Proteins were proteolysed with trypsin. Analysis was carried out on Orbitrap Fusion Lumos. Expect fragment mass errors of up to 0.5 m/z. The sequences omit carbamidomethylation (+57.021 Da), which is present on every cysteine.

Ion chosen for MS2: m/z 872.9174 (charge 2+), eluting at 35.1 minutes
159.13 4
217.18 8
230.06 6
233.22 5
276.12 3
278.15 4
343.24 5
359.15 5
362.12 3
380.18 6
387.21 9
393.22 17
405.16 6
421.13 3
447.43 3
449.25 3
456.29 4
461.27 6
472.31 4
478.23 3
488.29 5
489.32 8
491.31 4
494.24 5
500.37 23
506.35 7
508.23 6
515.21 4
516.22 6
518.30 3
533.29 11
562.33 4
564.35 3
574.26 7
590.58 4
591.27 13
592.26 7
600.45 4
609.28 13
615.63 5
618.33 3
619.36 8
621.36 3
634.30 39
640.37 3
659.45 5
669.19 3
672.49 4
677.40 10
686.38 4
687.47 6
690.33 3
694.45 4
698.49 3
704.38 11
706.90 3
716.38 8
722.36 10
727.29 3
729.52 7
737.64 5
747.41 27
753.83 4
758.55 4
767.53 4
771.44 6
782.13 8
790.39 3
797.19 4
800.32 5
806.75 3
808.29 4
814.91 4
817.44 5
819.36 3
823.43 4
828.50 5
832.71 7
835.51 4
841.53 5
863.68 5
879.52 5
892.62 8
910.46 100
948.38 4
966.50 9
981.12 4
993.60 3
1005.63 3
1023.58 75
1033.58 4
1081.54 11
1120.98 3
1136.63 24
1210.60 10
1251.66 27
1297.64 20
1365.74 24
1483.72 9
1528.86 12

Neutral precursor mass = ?
1743.820 Da, where the mass equals 2 times (m/z − 1.00728).

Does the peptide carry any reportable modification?
Modifications to report: none.

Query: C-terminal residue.
K (lysine).

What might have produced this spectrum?
- TDYNDLIYLTQEEK (0.99)

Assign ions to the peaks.
217.18 -> b2 | 276.12 -> y2 | 362.12 -> b3-18 | 380.18 -> b3 | 387.21 -> y3-18 | 405.16 -> y3 | 494.24 -> b4 | 515.21 -> y4-18 | 516.22 -> y4-17 | 533.29 -> y4 | 591.27 -> b5-18 | 609.28 -> b5 | 634.30 -> y5 | 704.38 -> b6-18 | 722.36 -> b6 | 747.41 -> y6 | 817.44 -> b7-18 | 835.51 -> b7 | 910.46 -> y7 | 1005.63 -> y8-18 | 1023.58 -> y8 | 1136.63 -> y9 | 1251.66 -> y10 | 1365.74 -> y11 | 1528.86 -> y12

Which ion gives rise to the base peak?
The ion y7 accounts for m/z 910.46: the last 7 residues (YLTQEEK), charge 1+.

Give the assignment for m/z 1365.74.
At m/z 1365.74: y11, corresponding to the last 11 residues (NDLIYLTQEEK), charge 1+.